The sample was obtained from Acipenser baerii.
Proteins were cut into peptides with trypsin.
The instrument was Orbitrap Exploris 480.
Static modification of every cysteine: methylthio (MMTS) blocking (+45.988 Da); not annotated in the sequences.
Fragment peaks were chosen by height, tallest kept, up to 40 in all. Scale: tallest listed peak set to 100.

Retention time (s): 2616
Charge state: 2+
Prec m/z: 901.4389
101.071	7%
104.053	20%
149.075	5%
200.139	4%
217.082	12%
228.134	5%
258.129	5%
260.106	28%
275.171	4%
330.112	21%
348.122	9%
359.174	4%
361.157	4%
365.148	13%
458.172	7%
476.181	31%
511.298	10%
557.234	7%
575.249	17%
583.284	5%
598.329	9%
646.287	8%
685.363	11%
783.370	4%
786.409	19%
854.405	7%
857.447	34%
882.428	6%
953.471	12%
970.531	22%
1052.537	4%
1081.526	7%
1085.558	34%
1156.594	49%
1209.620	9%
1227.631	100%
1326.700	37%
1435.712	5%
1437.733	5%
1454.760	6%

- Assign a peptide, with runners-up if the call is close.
  DTMQVAADIATSSHVQK
Confidence: very strong, 99%
Close rivals: -

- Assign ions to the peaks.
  [(1227.631, "y12"), (1156.594, "y11"), (1326.700, "y13"), (1085.558, "y10"), (857.447, "y8"), (476.181, "b4"), (260.106, "int MQ"), (970.531, "y9"), (330.112, "b3-H2O"), (104.053, "immonium M"), (786.409, "y7"), (575.249, "b5"), (217.082, "b2"), (685.363, "y6"), (511.298, "y4"), (1209.620, "y12-H2O"), (348.122, "b3"), (598.329, "y5"), (646.287, "b6"), (101.071, "immonium Q"), (458.172, "b4-H2O"), (557.234, "b5-H2O"), (1454.760, "y14"), (1437.733, "y14-NH3"), (228.134, "int QV"), (361.157, "int TMQ"), (200.139, "int QV-CO"), (359.174, "int MQV"), (275.171, "y2")]

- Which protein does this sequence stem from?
  Guanylate cyclase (EOD39_8564, A0A662YZ26, Acipenser ruthenus), residues 1692 to 1708.